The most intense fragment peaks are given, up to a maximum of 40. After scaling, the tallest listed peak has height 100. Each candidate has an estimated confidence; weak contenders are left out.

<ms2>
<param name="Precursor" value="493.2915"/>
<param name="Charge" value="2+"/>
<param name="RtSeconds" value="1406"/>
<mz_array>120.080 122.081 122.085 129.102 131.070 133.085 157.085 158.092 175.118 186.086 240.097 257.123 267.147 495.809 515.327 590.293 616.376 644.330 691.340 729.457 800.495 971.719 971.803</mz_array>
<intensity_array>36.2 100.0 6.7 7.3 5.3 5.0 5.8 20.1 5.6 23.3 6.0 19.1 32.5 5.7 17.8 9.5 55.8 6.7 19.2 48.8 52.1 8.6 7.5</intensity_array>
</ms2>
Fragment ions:
a2	158.092
y1	175.118
b2	186.086
b3-NH3	240.097
b3	257.123
y4	515.327
y5	616.376
y6	729.457
y7	800.495
Likeliest peptide: NAALTLQVR
Estimated confidence: confident
Runners-up: none
PTMs: none; Elemental formula: C42H76N14O13; Calculated monoisotopic mass: 984.5716 Da; Error: -3.2 ppm; Explained intensity: 49%; Source protein: CCDC113/CCDC96 coiled-coil domain-containing protein (SS50377_15633, V6LLI6); Residues: 128-136; Taxon: Spironucleus salmonicida; Observed mass: 984.568 Da; Residues the ladder does not order: N1-A2, L6-V8

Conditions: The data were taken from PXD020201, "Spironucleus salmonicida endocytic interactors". The sample was obtained from Spironucleus salmonicida. Recorded for this sample: extract: native anti-HA co-immunoprecipitation eluate. The enzyme used for digestion was trypsin. Tandem mass spectra were obtained on Orbitrap Fusion Lumos.